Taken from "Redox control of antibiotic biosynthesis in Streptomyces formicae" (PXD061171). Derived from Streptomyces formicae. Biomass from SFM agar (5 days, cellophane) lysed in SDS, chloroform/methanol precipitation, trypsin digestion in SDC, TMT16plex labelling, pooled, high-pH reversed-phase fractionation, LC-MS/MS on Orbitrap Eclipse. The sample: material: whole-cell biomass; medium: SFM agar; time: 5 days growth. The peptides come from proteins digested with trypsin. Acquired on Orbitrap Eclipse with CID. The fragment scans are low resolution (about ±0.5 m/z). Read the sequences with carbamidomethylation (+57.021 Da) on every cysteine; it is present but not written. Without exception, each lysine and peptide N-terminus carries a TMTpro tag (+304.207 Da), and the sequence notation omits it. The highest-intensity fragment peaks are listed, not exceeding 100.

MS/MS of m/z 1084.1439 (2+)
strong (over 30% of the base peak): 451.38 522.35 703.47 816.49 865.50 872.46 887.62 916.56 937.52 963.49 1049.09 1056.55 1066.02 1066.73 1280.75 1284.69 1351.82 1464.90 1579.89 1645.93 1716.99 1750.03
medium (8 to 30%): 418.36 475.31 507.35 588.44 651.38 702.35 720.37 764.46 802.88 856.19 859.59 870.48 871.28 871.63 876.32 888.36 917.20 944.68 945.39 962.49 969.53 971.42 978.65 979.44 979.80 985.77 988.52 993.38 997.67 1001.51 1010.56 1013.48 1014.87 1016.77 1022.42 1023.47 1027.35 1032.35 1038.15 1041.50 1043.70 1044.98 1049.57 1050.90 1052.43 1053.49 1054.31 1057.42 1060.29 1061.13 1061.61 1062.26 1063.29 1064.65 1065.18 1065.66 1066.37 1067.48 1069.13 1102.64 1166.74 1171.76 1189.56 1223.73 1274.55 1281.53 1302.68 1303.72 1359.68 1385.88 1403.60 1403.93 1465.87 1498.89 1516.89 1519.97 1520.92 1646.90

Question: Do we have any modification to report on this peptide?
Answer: No modification to report.

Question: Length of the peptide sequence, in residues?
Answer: Residue count: 16.

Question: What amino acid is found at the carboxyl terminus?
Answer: K, lysine.

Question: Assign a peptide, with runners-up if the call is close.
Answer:
  LGIDLAGGTSITLEAK 0.99

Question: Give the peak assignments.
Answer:
418.36 b1
451.38 y1
475.31 b2
522.35 y2
588.44 b3
651.38 y3
703.47 b4
764.46 y4
816.49 b5
859.59 a6
865.50 y5
887.62 b6
916.56 a7
944.68 b7
978.65 y6
1001.51 b8
1065.66 y7
1102.64 b9
1166.74 y8
1171.76 b10-H2O
1223.73 y9
1280.75 y10
1302.68 b11
1303.72 b11 13C
1351.82 y11
1385.88 b12-H2O
1403.93 b12
1464.90 y12
1465.87 y12 13C
1498.89 b13-H2O
1516.89 b13
1579.89 y13
1645.93 b14
1646.90 b14 13C
1716.99 b15
1750.03 y15

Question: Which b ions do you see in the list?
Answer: b1, b2, b3, b4, b5, b6, b7, b8, b9, b11, b12, b13, b14 and b15.